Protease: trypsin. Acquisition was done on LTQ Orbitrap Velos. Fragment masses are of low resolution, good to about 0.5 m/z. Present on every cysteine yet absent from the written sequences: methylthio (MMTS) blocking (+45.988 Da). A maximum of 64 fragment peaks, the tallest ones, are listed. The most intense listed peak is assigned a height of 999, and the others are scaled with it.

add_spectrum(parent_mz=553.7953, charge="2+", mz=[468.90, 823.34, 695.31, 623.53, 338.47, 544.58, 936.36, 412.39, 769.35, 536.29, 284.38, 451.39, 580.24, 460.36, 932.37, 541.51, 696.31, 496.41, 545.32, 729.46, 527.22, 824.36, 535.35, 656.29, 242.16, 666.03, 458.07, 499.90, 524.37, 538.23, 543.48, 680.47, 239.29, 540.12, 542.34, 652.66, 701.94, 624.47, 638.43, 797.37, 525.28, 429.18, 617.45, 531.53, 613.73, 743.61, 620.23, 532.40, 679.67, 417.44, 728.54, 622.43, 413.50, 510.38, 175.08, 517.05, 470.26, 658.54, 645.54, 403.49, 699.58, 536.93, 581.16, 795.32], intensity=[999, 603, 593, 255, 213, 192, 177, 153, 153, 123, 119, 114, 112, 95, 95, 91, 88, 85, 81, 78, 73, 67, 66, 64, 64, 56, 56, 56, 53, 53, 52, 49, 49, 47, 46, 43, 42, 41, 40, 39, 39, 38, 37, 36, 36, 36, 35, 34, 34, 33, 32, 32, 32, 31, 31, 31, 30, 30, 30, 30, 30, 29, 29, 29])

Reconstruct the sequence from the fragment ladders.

A precursor at m/z 553.7953 with charge 2+ means a neutral mass of 1105.576 Da.

y series (read from the C-terminus; start 19.018, water plus a proton):
y1 175.08: +156.06 = R
y3 451.39: +276.31 = a gap that fits E + F, or E + M(+15.99), or L/I + Y (order open)
y4 580.24: +128.85 = E
y5 695.31: +115.07 = D
y6 823.34: +128.03 = K/Q
y7 936.36: +113.02 = L/I
Whole peptide (MH+) minus the last y ion: 170.22 = a gap that fits A + V, or G + L/I (order open)

Reading from the N-terminal end, the b series starts at a proton (1.007):
b(n) 527.22: +526.21 = residues not identified by this step
b(n) 656.29: +129.07 = E
b(n) 769.35: +113.06 = L/I
b(n) 932.37: +163.02 = Y
MH+ less water exceeds the last b ion by 156.20, corresponding to R

Sequence with mass gaps: [170.22 Da]L(K/Q)DELYR. L is written for L/I.

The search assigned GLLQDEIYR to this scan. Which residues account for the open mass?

- GL: calculated 170.106, observed 170.22
Peptide mass: 1105.577 Da (calculated).

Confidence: 99%
Assigned peaks:
m/z 175.08: y1+
m/z 412.39: y6++ or b4+
m/z 451.39: y3+
m/z 468.90: y7++
m/z 527.22: b5+
m/z 544.58: parent-H2O++
m/z 580.24: y4+
m/z 581.16: y4+ iso1
m/z 656.29: b6+
m/z 695.31: y5+
m/z 696.31: y5+ iso1
m/z 769.35: b7+
m/z 823.34: y6+
m/z 824.36: y6+ iso1
m/z 932.37: b8+
m/z 936.36: y7+